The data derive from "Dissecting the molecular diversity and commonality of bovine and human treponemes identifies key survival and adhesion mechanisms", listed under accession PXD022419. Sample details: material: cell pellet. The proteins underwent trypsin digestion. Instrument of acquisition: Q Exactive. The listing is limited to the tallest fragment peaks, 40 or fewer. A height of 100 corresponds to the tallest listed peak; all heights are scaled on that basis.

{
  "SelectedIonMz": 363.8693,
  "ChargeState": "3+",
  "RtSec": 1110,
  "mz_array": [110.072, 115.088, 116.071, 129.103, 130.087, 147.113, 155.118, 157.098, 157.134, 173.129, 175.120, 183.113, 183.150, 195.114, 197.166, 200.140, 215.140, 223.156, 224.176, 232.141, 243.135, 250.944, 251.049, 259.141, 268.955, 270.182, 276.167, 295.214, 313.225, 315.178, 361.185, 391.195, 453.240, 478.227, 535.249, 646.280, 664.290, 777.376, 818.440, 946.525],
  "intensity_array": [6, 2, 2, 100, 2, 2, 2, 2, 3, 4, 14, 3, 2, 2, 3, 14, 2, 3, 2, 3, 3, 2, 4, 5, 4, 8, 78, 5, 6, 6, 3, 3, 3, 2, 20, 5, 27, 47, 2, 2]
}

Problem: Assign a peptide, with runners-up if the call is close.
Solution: IAKLEGSDTR
Confidence in the match: 0.99

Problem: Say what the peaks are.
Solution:
m/z 157.134: a2
m/z 175.120: y1
m/z 200.140: AK internal
m/z 215.140: LE-CO internal
m/z 243.135: LE internal
m/z 259.141: y2-NH3
m/z 276.167: y2
m/z 295.214: b3-H2O
m/z 313.225: b3
m/z 391.195: y3
m/z 453.240: y8(2+)
m/z 478.227: y4
m/z 535.249: y5
m/z 646.280: y6-H2O
m/z 664.290: y6
m/z 777.376: y7

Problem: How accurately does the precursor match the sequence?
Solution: A theoretical m/z of 363.8681 puts the error at +3.2 ppm.

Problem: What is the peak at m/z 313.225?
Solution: m/z 313.225 is labelled b3, which refers to the first 3 residues (IAK), charge 1+.